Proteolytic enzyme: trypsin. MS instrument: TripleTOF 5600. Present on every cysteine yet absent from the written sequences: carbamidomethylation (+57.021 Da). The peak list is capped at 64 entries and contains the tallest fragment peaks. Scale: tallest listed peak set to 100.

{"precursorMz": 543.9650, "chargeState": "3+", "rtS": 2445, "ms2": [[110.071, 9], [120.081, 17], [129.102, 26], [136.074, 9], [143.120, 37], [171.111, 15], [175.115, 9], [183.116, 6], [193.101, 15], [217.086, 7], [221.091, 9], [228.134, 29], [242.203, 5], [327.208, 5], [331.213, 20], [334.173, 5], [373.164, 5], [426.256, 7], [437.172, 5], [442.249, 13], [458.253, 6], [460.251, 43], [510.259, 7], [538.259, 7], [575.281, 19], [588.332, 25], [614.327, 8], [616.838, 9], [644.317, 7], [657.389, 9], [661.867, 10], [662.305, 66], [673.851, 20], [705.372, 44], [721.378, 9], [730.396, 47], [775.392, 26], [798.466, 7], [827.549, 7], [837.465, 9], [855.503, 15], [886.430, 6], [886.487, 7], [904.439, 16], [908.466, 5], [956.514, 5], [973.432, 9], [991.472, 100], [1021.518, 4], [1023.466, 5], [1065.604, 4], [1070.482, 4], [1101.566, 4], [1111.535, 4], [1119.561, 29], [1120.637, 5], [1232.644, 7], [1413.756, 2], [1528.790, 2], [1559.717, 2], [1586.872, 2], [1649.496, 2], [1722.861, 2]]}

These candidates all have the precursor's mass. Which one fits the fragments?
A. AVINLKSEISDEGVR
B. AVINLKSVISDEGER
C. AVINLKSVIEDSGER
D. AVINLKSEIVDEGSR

Which one? A, AVINLKSEISDEGVR.

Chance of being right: 99%
What each peak is: {"991.472": "y9", "662.305": "y6", "730.396": "y13++", "460.251": "y4", "143.120": "a2", "228.134": "IN internal", "1119.561": "y10", "775.392": "y7", "673.851": "y12++", "331.213": "y3", "575.281": "y5", "904.439": "y8", "171.111": "b2", "855.503": "b8", "442.249": "y4-H2O", "721.378": "y13-H2O++", "616.838": "y11++", "1232.644": "y11", "886.430": "y8-H2O", "1101.566": "y10-H2O"}